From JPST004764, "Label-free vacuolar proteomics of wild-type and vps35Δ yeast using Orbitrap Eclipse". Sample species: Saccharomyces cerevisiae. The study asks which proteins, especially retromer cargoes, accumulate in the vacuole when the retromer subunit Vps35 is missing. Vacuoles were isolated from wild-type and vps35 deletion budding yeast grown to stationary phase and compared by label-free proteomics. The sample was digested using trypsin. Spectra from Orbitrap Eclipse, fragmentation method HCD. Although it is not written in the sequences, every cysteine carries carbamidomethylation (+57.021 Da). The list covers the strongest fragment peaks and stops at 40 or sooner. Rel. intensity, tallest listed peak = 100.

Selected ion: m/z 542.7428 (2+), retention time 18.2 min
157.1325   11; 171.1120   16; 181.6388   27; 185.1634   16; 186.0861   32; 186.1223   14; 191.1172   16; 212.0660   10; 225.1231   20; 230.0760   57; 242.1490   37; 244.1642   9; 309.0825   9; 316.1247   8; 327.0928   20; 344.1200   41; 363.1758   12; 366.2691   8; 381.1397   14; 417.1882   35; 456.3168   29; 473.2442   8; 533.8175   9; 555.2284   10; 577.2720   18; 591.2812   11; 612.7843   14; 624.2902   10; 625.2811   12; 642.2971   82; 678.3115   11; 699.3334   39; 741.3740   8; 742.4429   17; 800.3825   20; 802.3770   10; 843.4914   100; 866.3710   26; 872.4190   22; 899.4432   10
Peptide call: DNNVPQHNF
Probability correct: 98%
Could also be: none
Elemental formula: C46H65N15O16
Calculated monoisotopic mass: 1083.4734 Da
Precursor mass error: -2.1 ppm
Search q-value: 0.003
Taxon: Saccharomyces cerevisiae
Precursor neutral mass: 1083.471 Da
Specificity: one end was not made by the enzyme
Peak assignments: b2-H2O at 212.07, b2 at 230.08, a3 at 316.12, b3-NH3 at 327.09, b3 at 344.12, int(PQH) at 363.18, y3 at 417.19, y5-NH3 at 625.28, y5 at 642.30, y6 at 741.37